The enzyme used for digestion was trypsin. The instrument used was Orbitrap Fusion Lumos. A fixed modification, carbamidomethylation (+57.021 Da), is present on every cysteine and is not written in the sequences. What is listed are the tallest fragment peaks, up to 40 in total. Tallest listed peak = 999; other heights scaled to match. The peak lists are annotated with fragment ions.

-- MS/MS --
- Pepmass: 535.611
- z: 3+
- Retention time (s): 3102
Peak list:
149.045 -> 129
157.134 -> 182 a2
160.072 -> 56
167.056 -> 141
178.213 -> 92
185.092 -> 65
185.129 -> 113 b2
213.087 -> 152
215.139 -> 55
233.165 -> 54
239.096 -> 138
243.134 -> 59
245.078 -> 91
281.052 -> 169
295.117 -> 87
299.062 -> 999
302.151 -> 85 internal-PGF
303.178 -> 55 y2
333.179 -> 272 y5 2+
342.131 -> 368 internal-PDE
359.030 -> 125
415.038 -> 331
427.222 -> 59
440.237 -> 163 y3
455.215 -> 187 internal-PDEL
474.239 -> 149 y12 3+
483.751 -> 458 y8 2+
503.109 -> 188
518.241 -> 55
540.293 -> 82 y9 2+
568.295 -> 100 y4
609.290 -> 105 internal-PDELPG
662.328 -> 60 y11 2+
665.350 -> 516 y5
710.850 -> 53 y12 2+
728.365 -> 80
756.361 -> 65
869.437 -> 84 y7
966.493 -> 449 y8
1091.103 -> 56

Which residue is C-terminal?
Residue: glutamine (Q).

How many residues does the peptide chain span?
Length: 14 residues.

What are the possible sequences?
LAPDELPGFPQHRQ (near certain, 99%)